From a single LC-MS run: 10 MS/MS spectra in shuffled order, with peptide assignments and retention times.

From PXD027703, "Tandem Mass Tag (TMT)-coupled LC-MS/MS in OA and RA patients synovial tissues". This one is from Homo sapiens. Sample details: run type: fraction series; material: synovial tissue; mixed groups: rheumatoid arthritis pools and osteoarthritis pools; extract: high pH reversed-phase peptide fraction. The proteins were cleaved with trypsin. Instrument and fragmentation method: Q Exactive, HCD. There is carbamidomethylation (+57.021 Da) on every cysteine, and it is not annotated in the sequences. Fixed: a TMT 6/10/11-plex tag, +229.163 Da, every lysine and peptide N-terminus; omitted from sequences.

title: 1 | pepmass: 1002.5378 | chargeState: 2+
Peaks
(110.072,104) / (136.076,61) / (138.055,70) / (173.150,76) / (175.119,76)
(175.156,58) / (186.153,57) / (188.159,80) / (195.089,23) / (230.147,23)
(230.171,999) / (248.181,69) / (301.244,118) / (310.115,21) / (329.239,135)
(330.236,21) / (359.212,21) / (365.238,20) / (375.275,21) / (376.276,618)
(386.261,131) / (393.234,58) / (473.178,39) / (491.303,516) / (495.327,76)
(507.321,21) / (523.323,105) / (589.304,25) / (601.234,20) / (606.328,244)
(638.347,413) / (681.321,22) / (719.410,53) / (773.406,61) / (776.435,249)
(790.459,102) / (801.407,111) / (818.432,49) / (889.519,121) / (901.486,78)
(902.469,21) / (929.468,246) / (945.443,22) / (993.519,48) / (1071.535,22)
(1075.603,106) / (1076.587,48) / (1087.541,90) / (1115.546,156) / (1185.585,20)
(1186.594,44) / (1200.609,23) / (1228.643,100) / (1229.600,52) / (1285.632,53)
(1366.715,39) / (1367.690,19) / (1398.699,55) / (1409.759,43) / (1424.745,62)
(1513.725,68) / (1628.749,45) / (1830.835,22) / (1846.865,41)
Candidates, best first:
* VGHDYQWIGLN[Deamidated]DK (99%)
Ion assignments:
- 230.171: intact tag
- 376.276: y1
- 491.303: y2
- 638.347: b4
- 776.435: y5
- 929.468: b6
- 606.328: y3
- 1115.546: b7
- 329.239: b1
- 386.261: b2
- 889.519: y6
- 301.244: a1
- 801.407: b5
- 1075.603: y7
- 523.323: b3
- 110.072: H immonium
- 1228.643: b8
- 495.327: a3
- 136.076: Y immonium
- 719.410: y4
- 1285.632: b9
- 993.519: precursor-18(2+)
- 473.178: int GHDY
- 1366.715: y9
- 589.304: y3-17
- 195.089: int GH
- 310.115: int GHD
RT (min): 38.2

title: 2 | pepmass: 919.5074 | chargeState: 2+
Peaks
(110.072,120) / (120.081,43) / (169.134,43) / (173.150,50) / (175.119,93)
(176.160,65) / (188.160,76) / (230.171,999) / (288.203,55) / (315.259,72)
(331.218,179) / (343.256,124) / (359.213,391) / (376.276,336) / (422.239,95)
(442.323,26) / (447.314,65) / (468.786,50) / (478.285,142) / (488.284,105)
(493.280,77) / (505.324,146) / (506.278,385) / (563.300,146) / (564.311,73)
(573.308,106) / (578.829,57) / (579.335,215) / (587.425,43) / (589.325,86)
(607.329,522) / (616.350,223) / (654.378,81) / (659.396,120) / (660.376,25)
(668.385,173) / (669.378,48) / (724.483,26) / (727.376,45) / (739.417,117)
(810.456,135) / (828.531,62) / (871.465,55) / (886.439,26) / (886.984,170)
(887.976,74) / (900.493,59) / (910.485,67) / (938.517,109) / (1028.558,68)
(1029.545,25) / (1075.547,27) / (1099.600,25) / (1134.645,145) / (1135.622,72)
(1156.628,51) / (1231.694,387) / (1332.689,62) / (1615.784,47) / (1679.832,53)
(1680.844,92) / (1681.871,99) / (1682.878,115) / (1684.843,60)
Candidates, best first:
* EFTPPVQAAYQ[Deamidated]K (99%)
Ion assignments:
- 230.171: intact tag
- 607.329: b3
- 359.213: b1
- 1231.694: y9
- 506.278: b2
- 376.276: y1
- 616.350: y9(2+)
- 579.335: a3
- 331.218: a1
- 668.385: y3
- 505.324: y2
- 1134.645: y8
- 478.285: a2
- 810.456: y5
- 739.417: y4
- 938.517: y6
- 488.284: y2-17
- 422.239: int PPVQ
- 589.325: b3-18
- 493.280: int PPVQA
- 564.311: int PPVQAA
- 1028.558: b7
- 900.493: b6
- 120.081: F immonium
- 1099.600: b8
RT (min): 33.1

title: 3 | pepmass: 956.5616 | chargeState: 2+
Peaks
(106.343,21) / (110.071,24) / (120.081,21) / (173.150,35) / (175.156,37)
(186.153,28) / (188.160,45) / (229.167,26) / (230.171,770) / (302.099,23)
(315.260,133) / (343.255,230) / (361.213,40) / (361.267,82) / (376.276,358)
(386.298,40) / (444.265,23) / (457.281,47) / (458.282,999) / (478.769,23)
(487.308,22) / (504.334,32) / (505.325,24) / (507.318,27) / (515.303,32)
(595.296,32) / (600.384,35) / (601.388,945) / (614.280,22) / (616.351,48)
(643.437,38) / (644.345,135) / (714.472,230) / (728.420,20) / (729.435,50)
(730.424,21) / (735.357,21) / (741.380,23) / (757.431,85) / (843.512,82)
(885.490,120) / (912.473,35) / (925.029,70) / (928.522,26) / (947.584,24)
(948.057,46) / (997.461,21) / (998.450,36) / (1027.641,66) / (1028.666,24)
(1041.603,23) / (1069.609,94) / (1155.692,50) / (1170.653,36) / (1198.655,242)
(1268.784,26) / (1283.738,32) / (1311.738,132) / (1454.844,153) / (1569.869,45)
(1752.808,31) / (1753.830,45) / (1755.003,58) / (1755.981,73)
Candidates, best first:
* LN[Deamidated]GEIQALELPQK (99%)
Ion assignments:
- 458.282: b2
- 601.388: y3
- 230.171: intact tag
- 376.276: y1
- 1198.655: b9
- 343.255: b1
- 714.472: y4
- 1454.844: y11
- 644.345: b4
- 315.260: a1
- 1311.738: b10
- 885.490: b6
- 1069.609: b8
- 757.431: b5
- 843.512: y5
- 1027.641: y7
- 729.435: a5
- 1155.692: y8
- 616.351: a4
- 948.057: precursor-17(2+)
- 1569.869: y12
- 1170.653: a9
- 504.334: y2
- 1283.738: a10
- 515.303: b3
- 1268.784: y9
- 302.099: int N[Deamidated]GE
- 487.308: a3
RT (min): 41.5

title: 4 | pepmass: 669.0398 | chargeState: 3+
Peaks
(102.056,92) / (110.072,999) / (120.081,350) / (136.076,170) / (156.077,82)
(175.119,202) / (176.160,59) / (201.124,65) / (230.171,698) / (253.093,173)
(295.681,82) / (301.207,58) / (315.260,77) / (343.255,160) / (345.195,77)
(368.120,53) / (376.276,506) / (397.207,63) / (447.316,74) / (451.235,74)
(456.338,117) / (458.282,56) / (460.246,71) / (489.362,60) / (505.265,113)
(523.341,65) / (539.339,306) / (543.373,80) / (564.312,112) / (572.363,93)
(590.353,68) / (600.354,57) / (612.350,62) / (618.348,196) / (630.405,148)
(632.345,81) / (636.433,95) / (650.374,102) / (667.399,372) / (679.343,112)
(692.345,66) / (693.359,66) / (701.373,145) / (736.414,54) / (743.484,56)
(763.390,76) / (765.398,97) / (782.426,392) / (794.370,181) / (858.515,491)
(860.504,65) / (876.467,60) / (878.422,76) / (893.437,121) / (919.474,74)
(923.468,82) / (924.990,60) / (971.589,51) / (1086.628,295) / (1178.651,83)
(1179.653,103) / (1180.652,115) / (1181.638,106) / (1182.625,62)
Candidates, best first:
* LLSSLDIDHN[Deamidated]QYK (99%)
Ion assignments:
- 110.072: H immonium
- 230.171: intact tag
- 376.276: y1
- 858.515: b6
- 782.426: y4
- 667.399: y3
- 539.339: y2
- 1086.628: b8
- 253.093: int DH
- 136.076: Y immonium
- 343.255: b1
- 630.405: b4
- 456.338: b2
- 650.374: y3-17
- 765.398: y4-17
- 543.373: b3
- 315.260: a1
- 460.246: y5(2+)
- 201.124: int LS
- 612.350: b9(2+)
- 743.484: b5
- 368.120: int DHN[Deamidated]
RT (min): 41.0

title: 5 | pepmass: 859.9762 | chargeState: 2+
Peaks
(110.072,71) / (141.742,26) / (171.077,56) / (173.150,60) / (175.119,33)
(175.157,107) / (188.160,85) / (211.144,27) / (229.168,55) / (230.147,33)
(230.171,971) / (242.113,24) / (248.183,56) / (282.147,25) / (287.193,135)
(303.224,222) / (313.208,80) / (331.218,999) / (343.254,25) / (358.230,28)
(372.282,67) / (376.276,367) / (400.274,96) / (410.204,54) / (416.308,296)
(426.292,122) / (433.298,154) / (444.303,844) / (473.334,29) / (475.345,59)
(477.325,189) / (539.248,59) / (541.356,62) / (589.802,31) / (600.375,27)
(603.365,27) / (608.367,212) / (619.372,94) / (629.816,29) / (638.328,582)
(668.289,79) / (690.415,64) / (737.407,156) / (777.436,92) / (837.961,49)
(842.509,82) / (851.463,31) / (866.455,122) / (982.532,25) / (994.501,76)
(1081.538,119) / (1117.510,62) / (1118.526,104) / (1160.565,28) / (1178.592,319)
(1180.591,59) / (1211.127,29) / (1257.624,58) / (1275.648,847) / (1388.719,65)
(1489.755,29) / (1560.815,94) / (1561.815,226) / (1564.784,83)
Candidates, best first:
* TLPPSQEEMTK (99%)
Ion assignments:
- 331.218: b1
- 230.171: intact tag
- 1275.648: y9
- 444.303: b2
- 638.328: y9(2+)
- 376.276: y1
- 1178.592: y8
- 416.308: a2
- 303.224: a1
- 608.367: y3
- 477.325: y2
- 737.407: y4
- 866.455: y5
- 426.292: b2-18
- 1081.538: y7
- 668.289: int PPSQEE
- 994.501: y6
- 1388.719: y10
- 541.356: b3
- 539.248: int PPSQE
- 1257.624: y9-18
- 410.204: int PPSQ
- 851.463: precursor-17(2+)
- 589.802: y8(2+)
- 629.816: y9-17(2+)
- 211.144: int LP
- 982.532: b7
- 282.147: int PPS
RT (min): 24.5

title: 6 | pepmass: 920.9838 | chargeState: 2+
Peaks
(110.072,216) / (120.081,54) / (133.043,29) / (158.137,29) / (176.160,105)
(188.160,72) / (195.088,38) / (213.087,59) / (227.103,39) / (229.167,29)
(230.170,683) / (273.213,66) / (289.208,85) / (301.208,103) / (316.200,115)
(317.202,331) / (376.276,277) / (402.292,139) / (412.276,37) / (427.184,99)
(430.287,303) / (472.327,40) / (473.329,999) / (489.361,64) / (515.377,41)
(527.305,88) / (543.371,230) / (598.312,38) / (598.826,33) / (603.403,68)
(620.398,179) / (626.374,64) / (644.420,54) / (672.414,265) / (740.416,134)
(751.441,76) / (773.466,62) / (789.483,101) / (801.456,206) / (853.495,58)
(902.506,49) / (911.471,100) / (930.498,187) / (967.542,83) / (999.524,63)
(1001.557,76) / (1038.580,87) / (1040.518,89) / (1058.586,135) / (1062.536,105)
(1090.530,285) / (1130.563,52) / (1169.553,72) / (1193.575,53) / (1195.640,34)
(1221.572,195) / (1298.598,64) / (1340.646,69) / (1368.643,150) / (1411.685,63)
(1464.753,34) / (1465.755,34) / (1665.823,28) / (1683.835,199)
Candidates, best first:
* SILEEECMFPK (99%)
Ion assignments:
- 473.329: y2
- 230.170: intact tag
- 317.202: b1
- 430.287: b2
- 1090.530: b7
- 376.276: y1
- 672.414: b4
- 543.371: b3
- 801.456: b5
- 1221.572: b8
- 930.498: b6
- 620.398: y3
- 1368.643: b9
- 402.292: a2
- 1062.536: a7
- 911.471: y5
- 1040.518: y6
- 289.208: a1
- 751.441: y4
- 1169.553: y7
- 1340.646: a9
- 1298.598: y8
- 1411.685: y9
- 773.466: a5
- 644.420: a4
- 120.081: F immonium
- 1193.575: a8
- 902.506: a6
- 515.377: a3
- 412.276: b2-18
- 133.043: C(cam) immonium
RT (min): 41.6

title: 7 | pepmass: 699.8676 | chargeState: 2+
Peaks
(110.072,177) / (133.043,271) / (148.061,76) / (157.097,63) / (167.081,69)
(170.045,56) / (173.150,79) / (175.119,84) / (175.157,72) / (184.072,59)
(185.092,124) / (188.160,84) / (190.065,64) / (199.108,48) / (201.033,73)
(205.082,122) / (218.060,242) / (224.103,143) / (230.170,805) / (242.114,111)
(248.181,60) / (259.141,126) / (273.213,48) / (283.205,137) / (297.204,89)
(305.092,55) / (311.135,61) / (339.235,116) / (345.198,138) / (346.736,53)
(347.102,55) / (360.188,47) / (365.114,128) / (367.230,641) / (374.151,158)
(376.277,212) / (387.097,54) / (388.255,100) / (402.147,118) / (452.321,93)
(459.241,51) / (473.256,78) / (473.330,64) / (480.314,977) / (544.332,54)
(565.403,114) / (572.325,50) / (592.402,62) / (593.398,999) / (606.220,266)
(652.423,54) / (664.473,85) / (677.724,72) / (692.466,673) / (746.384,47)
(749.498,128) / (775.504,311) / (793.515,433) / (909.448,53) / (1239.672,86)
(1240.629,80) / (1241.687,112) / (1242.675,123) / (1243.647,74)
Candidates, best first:
* HLIVTPSGCGE (99%)
Ion assignments:
- 593.398: b3
- 480.314: b2
- 230.170: intact tag
- 692.466: b4
- 367.230: b1
- 793.515: b5
- 775.504: b5-18
- 133.043: C(cam) immonium
- 606.220: y6
- 218.060: int GC
- 110.072: H immonium
- 224.103: int PSG-18
- 365.114: y3
- 185.092: int PS
- 205.082: y2
- 402.147: int PSGC
- 339.235: a1
- 565.403: a3
- 242.114: int PSG
- 388.255: b5-18(2+)
- 452.321: a2
- 664.473: a4
- 148.061: y1
- 167.081: int PS-18
- 190.065: int GC-28
- 157.097: int PS-28
- 305.092: int SGC
- 347.102: y3-18
- 199.108: int TP
RT (min): 24.6

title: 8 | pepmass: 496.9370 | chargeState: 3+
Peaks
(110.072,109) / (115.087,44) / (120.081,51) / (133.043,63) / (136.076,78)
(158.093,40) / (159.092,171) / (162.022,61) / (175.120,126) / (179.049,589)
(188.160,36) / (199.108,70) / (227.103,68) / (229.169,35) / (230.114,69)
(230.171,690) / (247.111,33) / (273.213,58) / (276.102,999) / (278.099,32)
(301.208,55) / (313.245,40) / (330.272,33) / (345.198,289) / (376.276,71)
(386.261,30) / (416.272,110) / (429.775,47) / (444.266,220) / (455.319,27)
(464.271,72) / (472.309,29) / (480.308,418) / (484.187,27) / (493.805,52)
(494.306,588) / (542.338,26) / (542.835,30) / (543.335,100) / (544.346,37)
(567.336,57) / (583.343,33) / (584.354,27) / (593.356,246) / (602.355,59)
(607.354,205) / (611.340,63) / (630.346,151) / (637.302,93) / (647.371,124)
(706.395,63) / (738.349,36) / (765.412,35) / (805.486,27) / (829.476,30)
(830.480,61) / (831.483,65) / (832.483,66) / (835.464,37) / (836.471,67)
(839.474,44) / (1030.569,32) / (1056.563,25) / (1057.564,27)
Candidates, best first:
* DVWKPEPC (99%)
Ion assignments:
- 276.102: y2
- 230.171: intact tag
- 179.049: y1
- 494.306: b4(2+)
- 345.198: b1
- 444.266: b2
- 607.354: b6(2+)
- 159.092: W immonium
- 630.346: b3
- 647.371: b7-17(2+)
- 416.272: a2
- 199.108: int PE-28
- 227.103: int PE
- 133.043: C(cam) immonium
- 602.355: a3
- 544.346: int WK
- 542.835: b5(2+)
- 455.319: int KP
- 484.187: y4-18
RT (min): 30.1

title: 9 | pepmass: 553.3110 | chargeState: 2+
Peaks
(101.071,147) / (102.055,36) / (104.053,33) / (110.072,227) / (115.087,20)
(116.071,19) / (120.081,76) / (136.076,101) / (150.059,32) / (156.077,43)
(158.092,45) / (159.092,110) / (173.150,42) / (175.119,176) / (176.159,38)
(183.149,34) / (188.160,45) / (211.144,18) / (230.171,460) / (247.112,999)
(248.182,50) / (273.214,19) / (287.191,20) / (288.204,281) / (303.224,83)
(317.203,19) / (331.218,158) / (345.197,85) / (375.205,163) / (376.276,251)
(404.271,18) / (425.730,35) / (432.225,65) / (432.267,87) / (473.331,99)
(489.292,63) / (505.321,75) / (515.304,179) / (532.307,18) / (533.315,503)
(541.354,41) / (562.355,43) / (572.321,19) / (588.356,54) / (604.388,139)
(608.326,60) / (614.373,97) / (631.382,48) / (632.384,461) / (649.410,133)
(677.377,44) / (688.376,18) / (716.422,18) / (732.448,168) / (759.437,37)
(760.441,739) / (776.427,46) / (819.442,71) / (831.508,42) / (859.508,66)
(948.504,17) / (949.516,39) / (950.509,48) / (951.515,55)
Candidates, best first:
* TTTVQVPM (99%)
Ion assignments:
- 247.112: y2
- 760.441: b5
- 533.315: b3
- 632.384: b4
- 230.171: intact tag
- 515.304: b3-18
- 732.448: a5
- 331.218: b1
- 101.071: Q immonium
- 604.388: a4
- 614.373: b4-18
- 432.267: b2
- 303.224: a1
- 505.321: a3
- 859.508: b6
- 104.053: M immonium
- 150.059: y1
- 404.271: a2
RT (min): 30.4

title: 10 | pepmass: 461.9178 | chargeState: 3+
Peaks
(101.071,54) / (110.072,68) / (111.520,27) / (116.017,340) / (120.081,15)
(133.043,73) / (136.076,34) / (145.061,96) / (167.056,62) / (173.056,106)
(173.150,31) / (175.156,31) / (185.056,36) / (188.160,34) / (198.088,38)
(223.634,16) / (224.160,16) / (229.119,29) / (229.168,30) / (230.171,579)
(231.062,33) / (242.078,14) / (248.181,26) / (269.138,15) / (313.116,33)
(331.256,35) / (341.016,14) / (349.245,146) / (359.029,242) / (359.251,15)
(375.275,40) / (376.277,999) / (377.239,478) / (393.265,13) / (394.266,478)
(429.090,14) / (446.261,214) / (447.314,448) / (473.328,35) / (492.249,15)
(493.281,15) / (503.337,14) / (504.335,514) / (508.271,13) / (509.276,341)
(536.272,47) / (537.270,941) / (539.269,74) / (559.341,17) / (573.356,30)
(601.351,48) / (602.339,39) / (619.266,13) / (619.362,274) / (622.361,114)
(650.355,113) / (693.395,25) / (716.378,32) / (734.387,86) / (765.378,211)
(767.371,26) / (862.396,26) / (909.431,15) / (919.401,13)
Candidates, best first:
* FCLDN[Deamidated]GAK (99%)
Ion assignments:
- 376.277: y1
- 537.270: b2
- 230.171: intact tag
- 504.335: y3
- 377.239: b1
- 447.314: y2
- 509.276: a2
- 619.362: y4
- 765.378: b4
- 349.245: a1
- 622.361: a3
- 650.355: b3
- 173.056: int N[Deamidated]G
- 145.061: int N[Deamidated]G-28
- 734.387: y5
- 133.043: C(cam) immonium
- 601.351: y4-18
- 602.339: y4-17
- 231.062: int DN[Deamidated]
- 716.378: y5-18
- 229.119: int LD
- 862.396: b5-18
- 224.160: y2(2+)
- 359.251: y1-17
- 120.081: F immonium
RT (min): 30.5